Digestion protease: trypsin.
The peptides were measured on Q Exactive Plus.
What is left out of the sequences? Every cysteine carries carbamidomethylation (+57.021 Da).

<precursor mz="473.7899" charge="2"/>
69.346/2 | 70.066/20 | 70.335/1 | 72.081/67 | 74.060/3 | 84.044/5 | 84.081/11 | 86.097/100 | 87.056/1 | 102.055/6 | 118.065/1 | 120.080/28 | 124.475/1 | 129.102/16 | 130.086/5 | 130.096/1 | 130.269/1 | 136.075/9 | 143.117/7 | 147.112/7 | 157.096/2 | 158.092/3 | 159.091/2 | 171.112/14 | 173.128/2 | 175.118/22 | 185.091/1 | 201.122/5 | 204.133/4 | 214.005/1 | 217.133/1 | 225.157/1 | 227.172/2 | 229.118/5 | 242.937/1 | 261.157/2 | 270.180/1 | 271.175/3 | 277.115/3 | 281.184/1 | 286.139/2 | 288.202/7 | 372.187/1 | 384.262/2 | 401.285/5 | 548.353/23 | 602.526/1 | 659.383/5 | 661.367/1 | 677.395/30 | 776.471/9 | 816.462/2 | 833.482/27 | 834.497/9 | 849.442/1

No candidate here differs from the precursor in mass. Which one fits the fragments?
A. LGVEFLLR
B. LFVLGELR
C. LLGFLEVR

Option A.

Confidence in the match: firm
Ion assignments: 72.081 -> Imm-V; 84.044 -> Imm-E-18; 86.097 -> Imm-L/I; 102.055 -> Imm-E; 120.080 -> Imm-F; 129.102 -> GV-28 internal; 143.117 -> a2; 157.096 -> GV internal; 158.092 -> y1-17; 171.112 -> b2; 175.118 -> y1; 201.122 -> VE-28 internal; 229.118 -> VE internal; 261.157 -> FL internal; 270.180 -> b3; 271.175 -> y2-17; 277.115 -> EF internal; 286.139 -> GVE internal; 288.202 -> y2; 384.262 -> y3-17; 401.285 -> y3; 548.353 -> y4; 677.395 -> y5; 776.471 -> y6; 816.462 -> y7-17; 833.482 -> y7